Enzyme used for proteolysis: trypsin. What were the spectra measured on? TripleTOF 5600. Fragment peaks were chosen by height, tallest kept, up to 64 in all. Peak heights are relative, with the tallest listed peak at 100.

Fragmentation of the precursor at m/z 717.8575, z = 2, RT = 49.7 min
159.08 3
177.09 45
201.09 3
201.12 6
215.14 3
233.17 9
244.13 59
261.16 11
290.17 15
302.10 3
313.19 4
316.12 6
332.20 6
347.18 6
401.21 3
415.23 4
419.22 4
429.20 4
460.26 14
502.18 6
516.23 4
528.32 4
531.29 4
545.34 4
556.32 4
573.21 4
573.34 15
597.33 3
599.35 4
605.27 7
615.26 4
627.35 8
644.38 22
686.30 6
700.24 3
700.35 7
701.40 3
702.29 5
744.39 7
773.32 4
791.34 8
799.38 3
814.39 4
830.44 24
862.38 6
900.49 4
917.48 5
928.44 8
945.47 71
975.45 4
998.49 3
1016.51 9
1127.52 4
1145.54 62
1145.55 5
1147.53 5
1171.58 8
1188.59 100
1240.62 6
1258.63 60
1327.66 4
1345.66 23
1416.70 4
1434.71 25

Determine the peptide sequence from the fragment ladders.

In neutral form, the 2+ precursor at m/z 717.8575 has a mass of 1433.700 Da.

y series, C-terminal end first, starting from the mass of water plus a proton (19.018):
y2 177.09: +158.07 = maybe A + S, or G + T; order not shown
y3 290.17: +113.08 = L/I
y4 419.22: +129.05 = E
y6 605.27: +186.05 = maybe A + D, or E + G; order not shown
y? 791.34: +186.07 = maybe W, or A + D, or E + G; order not shown
y? 862.38: +71.04 = A
y? 975.45: +113.07 = L/I
Spacing between the final y ion and MH+: 459.26 = an unread stretch

The b series is read from the N-terminus and starts from a proton (1.007):
b2 261.16: +260.15 = maybe F + L/I; order not shown
b3 332.20: +71.04 = A
b4 460.26: +128.06 = Q
b5 573.34: +113.08 = L/I
b6 644.38: +71.04 = A
b7 701.40: +57.02 = G
b8 830.44: +129.04 = E
b9 945.47: +115.03 = D
b10 1016.51: +71.04 = A
b11 1145.55: +129.04 = E
b12 1258.63: +113.08 = L/I
b13 1345.66: +87.03 = S
From the last b ion to the whole peptide (MH+ - H2O): 71.04 = A

Combined: {260.15}AQLAGEDAELSA. These steps give only the mass of each gap. L stands for leucine or isoleucine, which have the same mass.

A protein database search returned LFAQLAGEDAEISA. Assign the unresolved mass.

LF weighs 260.152, for the gap of 260.15.
The whole peptide comes to 1433.704 Da, against 1433.700 measured.

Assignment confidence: very strong
Assigned peaks:
mz,ion
177.09,y2
290.17,y3
419.22,y4
605.27,y6
791.34,y8
862.38,y9
975.45,y10
261.16,b2
332.20,b3
460.26,b4
573.34,b5
644.38,b6
701.40,b7
830.44,b8
945.47,b9
1016.51,b10
1145.55,b11
1258.63,b12
1345.66,b13
159.08,y2-18
401.21,y4-18
773.32,y8-18
556.32,b5-17
627.35,b6-17
928.44,b9-17
998.49,b10-18
1127.52,b11-18
1240.62,b12-18
1327.66,b13-18
233.17,a2
545.34,a5
917.48,a9
1434.71,precursor
201.09,internal-AE
201.12,internal-IS
302.10,internal-GED
313.19,internal-AQL
429.20,internal-DAEI